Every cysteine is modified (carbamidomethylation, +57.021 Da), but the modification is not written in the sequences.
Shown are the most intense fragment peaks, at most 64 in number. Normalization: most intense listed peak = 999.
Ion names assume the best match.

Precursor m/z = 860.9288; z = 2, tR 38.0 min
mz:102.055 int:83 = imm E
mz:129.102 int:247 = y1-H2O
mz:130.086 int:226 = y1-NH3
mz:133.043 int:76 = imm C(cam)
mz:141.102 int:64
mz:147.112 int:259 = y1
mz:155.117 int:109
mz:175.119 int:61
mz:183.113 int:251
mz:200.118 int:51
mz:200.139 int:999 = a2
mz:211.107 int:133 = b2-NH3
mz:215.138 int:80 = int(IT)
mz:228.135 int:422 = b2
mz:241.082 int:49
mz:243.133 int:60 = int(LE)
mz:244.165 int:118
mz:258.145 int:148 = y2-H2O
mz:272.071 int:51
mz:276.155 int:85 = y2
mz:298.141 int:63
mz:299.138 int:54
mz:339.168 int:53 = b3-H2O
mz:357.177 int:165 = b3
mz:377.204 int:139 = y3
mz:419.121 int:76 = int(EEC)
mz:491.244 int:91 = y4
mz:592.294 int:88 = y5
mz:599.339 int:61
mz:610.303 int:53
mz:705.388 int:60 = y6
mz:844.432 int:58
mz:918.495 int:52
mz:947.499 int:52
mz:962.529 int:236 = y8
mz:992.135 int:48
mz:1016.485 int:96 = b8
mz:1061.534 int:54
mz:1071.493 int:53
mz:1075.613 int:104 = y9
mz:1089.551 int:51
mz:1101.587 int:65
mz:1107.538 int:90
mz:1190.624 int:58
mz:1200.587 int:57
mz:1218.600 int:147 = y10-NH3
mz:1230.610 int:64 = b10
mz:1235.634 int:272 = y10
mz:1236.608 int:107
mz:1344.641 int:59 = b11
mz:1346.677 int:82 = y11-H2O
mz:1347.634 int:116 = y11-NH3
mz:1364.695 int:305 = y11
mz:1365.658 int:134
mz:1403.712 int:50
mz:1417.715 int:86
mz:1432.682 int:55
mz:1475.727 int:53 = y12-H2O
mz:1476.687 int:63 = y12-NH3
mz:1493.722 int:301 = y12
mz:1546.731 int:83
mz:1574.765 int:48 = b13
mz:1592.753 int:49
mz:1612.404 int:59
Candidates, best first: {"NLEECITRITNTEK": "near certain"}
Theoretical neutral mass: 1719.8461 Da
Precursor mass error: -1.8 ppm
Bond coverage: 11 of 13
Neutral mass: 1719.843 Da
Residues the ladder does not order: N1-L2, T7-R8

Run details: Experimental condition: run type: standard. Dissociation method: HCD. No biological sample was used; the peptides were synthesised.